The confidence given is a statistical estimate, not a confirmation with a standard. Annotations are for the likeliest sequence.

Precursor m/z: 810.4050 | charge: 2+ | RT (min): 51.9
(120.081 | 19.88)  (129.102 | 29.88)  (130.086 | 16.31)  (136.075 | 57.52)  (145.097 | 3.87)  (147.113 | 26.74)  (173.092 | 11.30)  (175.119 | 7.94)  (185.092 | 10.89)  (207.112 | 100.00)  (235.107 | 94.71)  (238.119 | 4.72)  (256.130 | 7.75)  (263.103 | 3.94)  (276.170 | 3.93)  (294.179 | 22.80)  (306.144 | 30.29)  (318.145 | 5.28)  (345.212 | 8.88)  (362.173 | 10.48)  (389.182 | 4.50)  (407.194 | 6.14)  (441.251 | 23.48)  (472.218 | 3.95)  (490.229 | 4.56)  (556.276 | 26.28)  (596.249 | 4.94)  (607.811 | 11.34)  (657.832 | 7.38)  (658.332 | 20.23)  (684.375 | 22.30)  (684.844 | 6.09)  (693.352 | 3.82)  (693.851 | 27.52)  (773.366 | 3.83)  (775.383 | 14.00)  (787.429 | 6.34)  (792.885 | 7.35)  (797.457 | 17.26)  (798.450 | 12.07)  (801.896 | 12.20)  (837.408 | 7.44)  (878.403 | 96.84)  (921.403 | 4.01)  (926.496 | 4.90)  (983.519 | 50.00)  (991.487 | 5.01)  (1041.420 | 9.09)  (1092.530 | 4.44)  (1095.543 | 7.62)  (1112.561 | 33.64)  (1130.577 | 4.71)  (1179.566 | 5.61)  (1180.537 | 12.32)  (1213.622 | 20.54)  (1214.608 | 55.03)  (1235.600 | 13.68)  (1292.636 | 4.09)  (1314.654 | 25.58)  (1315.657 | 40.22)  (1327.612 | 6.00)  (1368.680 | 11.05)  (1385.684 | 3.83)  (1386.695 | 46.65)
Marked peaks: y1 +K 147.113, y2 +F 294.179, y3 +F 441.251, y4 +D 556.276, y5 +K 684.375, y6 +L 797.457, y7 +E 926.496, y8 +G 983.519, y9 +E 1112.561, y10 +T 1213.622, y11 +T 1314.654, y11++ 657.832, y12 +A 1385.684, y12++ 693.352, b2 +AY 235.107, b3 +A 306.144, b4 +T 407.194, b11 1179.566, y1-H2O 129.102, y1-NH3 130.086, y2-H2O 276.170, y9-NH3 1095.543, y12-NH3 1368.680, y12-NH3++ 684.844, b4-H2O 389.182, b5-H2O 490.229, a2 207.112, parent-NH3++ 801.896, int AT-CO 145.097, int AT 173.092, int DF 263.103, imm F 120.081, imm Y 136.075, y11 isotope 1315.657
Ranked matches: {"AYATTEGELKDFFK": 0.99}
PTMs: none
Chemical formula: C75H110N16O24
Mass error: +4.7 ppm
Backbone bonds with an ion: 12 of 13
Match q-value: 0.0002
Protein match: RRM domain-containing protein (SMACR_04785, A0A8S9A4D6)
Position in protein: 62-75
Protein's organism: Sordaria macrospora
Neutral mass: 1618.795 Da
Peptide ends: one end was not made by the enzyme
Stretches of unproven order: A1-Y2

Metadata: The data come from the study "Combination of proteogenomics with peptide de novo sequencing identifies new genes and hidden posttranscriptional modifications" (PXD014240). The specimen is from Sordaria macrospora. Sample details: strain: R19027 (wild type); genotype: wild type; genome: PRJNA391581; material: mycelium; time: 7 days; medium: BMM liquid medium; method: trypsin digestion, pH 8. Proteolytic enzyme: trypsin.